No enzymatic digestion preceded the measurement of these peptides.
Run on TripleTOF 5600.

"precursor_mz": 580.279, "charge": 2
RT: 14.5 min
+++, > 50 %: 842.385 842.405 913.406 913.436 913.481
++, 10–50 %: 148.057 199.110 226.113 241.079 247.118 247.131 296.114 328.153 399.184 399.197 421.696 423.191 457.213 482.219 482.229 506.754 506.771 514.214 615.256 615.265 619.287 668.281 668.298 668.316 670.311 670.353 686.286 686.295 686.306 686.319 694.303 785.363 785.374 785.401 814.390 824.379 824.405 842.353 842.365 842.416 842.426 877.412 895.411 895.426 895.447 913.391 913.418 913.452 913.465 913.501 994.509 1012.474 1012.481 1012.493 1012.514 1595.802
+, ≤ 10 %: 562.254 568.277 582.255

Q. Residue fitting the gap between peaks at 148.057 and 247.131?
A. The observed gap, 99.074, agrees with the residue mass of valine (V), 99.068.

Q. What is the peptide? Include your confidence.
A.
1. DPTEATAVGAVE 98%

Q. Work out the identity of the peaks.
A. y1 = 148.057, y2 = 247.131, b3-H2O = 296.114, internal PTE = 328.153, internal PTEA = 399.184, b5 = 514.214, b6 = 615.265, b7-H2O = 668.281, b7 = 686.295, b8 = 785.363, a9 = 814.390, b9-H2O = 824.379, b9 = 842.385, b10-H2O = 895.411, b10 = 913.418, b11 = 1012.493

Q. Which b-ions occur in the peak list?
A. b5, b6, b7, b8, b9, b10 and b11.

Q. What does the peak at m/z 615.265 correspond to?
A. Identity of m/z 615.265: b6 - the first 6 residues (DPTEAT), charge 1+.

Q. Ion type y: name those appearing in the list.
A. y1 and y2.

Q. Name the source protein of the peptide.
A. Pyruvate kinase PKM (PKM, P14618), residues 407 to 418.